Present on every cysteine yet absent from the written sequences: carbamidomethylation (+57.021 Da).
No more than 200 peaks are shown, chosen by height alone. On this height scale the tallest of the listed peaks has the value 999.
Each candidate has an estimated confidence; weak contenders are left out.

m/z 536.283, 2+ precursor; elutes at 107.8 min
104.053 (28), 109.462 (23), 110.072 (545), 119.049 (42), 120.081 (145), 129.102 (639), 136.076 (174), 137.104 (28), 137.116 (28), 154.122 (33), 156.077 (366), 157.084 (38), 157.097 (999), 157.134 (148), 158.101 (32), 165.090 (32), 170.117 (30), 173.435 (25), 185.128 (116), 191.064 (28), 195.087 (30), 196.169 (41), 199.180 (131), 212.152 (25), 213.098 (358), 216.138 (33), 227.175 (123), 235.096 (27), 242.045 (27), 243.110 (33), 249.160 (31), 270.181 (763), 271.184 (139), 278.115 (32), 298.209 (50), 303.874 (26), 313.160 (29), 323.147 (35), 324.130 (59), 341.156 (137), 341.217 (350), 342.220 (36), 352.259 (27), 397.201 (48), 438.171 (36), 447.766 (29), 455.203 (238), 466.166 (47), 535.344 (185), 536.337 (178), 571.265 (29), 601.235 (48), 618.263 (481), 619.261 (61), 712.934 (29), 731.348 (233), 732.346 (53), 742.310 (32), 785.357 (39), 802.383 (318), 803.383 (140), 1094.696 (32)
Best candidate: [Carbamyl]-LLALYNQGH (secure)
Chemical formula: C48H74N14O14
Monoisotopic mass: 1070.5509 Da
Explained intensity: 80%
Protein match: Synaptic vesicle membrane protein VAT-1 homolog (VAT1, Q99536)
Residues: 345-353
Neutral mass: 1070.551 Da
Stretches of unproven order: none
Fragment ions:
* 110.072 = imm(H)
* 129.102 = a(1)
* 136.076 = imm(Y)
* 156.077 = y(1)
* 157.097 = b(1)
* 157.134 = int(LA-28)
* 158.101 = b(1) iso1
* 185.128 = int(LA)
* 195.087 = y(2)-18
* 213.098 = y(2)
* 243.110 = int(NQ)
* 270.181 = b(2)
* 271.184 = b(2) iso1
* 278.115 = int(YN)
* 323.147 = y(3)-18
* 324.130 = y(3)-17
* 341.156 = y(3)
* 341.217 = b(3)
* 342.220 = b(3) iso1
* 438.171 = y(4)-17
* 455.203 = y(4)
* 601.235 = y(5)-17
* 618.263 = y(5)
* 619.261 = y(5) iso1
* 731.348 = y(6)
* 732.346 = y(6) iso1
* 785.357 = y(7)-17
* 802.383 = y(7)
* 803.383 = y(7) iso1

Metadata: The analysed material came from Homo sapiens. The sample: material: cultured cells; method: SILAC triplex (light, medium, heavy), Q Exactive HCD DDA; mixed cell types: embryonic stem cells, embryonic stem cell-derived MSC, bone marrow-derived MSC; extract: cytosolic protein fraction; fraction: 9. Fragmentation by HCD.